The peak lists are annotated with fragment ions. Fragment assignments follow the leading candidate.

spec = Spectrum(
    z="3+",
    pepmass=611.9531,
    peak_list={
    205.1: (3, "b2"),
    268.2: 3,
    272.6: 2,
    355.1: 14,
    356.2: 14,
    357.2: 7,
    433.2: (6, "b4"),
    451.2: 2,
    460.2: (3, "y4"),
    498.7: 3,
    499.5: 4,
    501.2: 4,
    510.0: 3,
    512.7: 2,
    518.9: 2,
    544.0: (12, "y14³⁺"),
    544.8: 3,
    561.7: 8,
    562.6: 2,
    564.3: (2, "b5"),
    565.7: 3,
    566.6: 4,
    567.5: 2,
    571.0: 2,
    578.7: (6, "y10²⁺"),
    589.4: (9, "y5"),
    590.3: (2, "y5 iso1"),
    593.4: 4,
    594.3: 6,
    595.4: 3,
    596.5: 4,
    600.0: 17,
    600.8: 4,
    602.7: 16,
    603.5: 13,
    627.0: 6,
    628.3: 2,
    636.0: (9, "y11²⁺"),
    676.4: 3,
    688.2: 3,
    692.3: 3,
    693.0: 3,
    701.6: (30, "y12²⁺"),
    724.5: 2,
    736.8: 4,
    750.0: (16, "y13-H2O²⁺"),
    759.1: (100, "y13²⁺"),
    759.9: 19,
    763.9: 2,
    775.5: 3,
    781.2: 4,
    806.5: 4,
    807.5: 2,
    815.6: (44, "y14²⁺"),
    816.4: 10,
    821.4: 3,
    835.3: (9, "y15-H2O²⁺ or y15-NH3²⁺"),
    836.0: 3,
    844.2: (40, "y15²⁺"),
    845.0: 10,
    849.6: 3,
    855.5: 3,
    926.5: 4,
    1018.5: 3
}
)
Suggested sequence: FGIDMNTDHTLEEVGR (near certain, 99%)
Molecular formula: C77H120N22O28S
Precursor mass error: +0.6 ppm
Intensity explained: 54%
Backbone bonds with an ion: 8 of 15
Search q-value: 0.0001

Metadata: Organisms in this study: Bathymodiolus thermophilus and Bathymodiolus azoricus. Experimental condition: material: gill tissue. enzyme=trypsin. The fragment scans are low resolution (about ±0.5 m/z).